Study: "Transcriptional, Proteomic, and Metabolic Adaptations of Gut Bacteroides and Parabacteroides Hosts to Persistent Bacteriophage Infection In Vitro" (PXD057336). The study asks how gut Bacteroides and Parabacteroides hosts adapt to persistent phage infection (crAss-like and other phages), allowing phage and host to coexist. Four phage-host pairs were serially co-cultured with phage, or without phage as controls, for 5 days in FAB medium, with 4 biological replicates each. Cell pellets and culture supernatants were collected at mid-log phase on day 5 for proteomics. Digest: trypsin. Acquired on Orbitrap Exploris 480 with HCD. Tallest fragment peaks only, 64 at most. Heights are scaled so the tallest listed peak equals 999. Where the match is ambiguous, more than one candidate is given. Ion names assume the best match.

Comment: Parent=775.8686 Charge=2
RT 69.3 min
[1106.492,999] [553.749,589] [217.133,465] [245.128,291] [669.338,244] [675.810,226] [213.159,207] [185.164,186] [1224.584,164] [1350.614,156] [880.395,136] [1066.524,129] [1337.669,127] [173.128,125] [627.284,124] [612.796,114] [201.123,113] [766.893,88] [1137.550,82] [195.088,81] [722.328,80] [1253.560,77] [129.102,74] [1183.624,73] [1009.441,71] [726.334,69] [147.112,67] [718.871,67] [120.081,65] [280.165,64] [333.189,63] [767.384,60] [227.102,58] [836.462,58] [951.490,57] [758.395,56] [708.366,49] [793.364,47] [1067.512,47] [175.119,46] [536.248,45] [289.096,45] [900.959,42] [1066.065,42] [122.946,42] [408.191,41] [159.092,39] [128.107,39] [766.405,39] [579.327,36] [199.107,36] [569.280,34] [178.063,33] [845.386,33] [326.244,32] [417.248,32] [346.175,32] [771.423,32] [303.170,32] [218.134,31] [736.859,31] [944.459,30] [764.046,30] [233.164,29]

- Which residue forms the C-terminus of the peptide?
  Lysine, i.e. K.

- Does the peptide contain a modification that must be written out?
  Yes. What should be reported: carbamidomethylation on C11.

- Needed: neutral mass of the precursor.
  From (m/z − 1.00728) × 2 we get 1549.723 Da.

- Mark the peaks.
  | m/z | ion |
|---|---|
| 147.112 | y1 +K |
| 408.191 | y3 +C[Carbamidomethyl]T |
| 536.248 | y4 +Q |
| 722.328 | y5 +W |
| 793.364 | y6 +A |
| 880.395 | y7 +S |
| 1009.441 | y8 +E |
| 1106.492 | y9 +P |
| 553.749 | y9^2 |
| 1253.560 | y10 +F |
| 627.284 | y10^2 |
| 1350.614 | y11 +P |
| 675.810 | y11^2 |
| 726.334 | y12^2 +T |
| 201.123 | b2 +VT |
| 129.102 | y1-H2O |
| 280.165 | b3-H2O |
| 173.128 | a2 |
| 199.107 | int(TP) |
| 217.133 | int(PF-CO) |
| 227.102 | int(PE) |
| 245.128 | int(PF) |
| 289.096 | int(QC[Carbamidomethyl]) |
| 346.175 | int(TPF) |
| 120.081 | Imm-F |
| 159.092 | Imm-W |

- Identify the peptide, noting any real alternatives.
  VTPFPESAWQC[Carbamidomethyl]TK
Probability correct: 99%
Runners-up: -
Probably mixed in: LVLSADDKEFVGTR/2 at m/z 775.41, with y1 175.119, b2 213.159, b3 326.244, y3 333.189, y5 579.327, y6 708.366, y7 836.462, y8 951.490, y10 1137.550, y11 1224.584, y12 1337.669